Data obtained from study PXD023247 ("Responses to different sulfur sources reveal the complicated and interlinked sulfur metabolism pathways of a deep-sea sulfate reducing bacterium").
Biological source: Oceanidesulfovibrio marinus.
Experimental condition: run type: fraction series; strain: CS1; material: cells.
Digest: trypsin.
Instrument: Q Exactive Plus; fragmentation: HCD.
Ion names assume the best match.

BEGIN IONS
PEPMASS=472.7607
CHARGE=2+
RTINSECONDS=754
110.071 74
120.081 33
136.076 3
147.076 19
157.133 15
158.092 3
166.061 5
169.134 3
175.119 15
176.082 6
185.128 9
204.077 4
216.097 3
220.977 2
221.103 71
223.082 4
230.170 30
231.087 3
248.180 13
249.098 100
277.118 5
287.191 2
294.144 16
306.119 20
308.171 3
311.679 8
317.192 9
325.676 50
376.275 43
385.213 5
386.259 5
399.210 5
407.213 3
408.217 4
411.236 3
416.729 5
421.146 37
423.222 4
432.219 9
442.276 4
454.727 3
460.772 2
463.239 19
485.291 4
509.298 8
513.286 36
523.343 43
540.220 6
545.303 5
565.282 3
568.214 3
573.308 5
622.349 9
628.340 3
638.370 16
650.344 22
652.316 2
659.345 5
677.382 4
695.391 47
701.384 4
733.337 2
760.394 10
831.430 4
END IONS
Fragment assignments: 175.119 is y1 | 317.192 is y3 | 432.219 is y4 | 545.303 is y5 | 659.345 is y6 | 760.394 is y7 | 831.430 is y8 | 185.128 is b2 | 158.092 is y1-NH3 | 407.213 is y8-H2O 2+ | 157.133 is a2
Candidate peptides: {"LATNLDAAR": "fairly confident, 90%"}
Modified residues: none; Chemical formula: C39H69N13O14; Theoretical neutral mass: 943.5087 Da; Precursor error: -2.0 ppm; Explained intensity: 9%; Neutral mass: 943.507 Da; Residues whose order the peaks leave open: none